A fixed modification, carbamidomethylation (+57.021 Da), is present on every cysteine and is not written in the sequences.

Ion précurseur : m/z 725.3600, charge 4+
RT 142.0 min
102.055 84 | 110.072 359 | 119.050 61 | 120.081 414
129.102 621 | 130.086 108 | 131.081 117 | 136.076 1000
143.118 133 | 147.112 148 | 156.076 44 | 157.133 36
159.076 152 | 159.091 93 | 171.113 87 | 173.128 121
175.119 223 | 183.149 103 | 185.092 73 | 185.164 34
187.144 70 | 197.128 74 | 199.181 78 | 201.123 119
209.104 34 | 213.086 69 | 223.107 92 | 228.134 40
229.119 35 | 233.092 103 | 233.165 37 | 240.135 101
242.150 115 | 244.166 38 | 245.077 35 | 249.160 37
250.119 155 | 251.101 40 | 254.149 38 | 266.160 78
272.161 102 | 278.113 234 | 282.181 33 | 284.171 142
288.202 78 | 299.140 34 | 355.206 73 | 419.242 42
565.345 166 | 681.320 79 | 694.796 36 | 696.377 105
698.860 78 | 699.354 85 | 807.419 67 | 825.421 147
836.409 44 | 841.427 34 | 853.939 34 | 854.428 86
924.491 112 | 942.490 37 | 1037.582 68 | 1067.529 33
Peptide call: TGLYN[Deamidated]YYDDEKEKLQIVEMPLAHK, 55%; or TGLYNYYDDEKEKLQ[Deamidated]IVEMPLAHK, 30%; or TGLYNYYDDEKEKLQIVEMPLAHK via the M+1 peak, 5%
Protein's organism: Homo sapiens; Precursor neutral mass: 2897.411 Da
Annotation for the first candidate:
102.055,imm E
110.072,imm H
129.102,y1-H2O
130.086,y1-NH3
131.081,a2
136.076,imm Y
143.118,int(GL-CO)
147.112,y1
159.076,b2
171.113,int(GL)
201.123,int(VE-CO)
209.104,int(AH)
229.119,int(VE)
242.150,int(LQ)
244.166,a3
245.077,int(DE)
254.149,b3-H2O
266.160,y2-H2O
272.161,b3
282.181,int(PLA)
284.171,y2
355.206,y3
419.242,int(PLAH)
565.345,y5
696.377,y6
807.419,y7-H2O
825.421,y7
924.491,y8
1037.582,y9

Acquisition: The sample analysed here came from Homo sapiens. Sample details: material: primary fibroblasts; treatment: untreated control; extract: nuclear protein fraction; method: LC-MS/MS Q Exactive, data-dependent, label-free. Digestion of the proteins employed trypsin. The fragments were produced by HCD.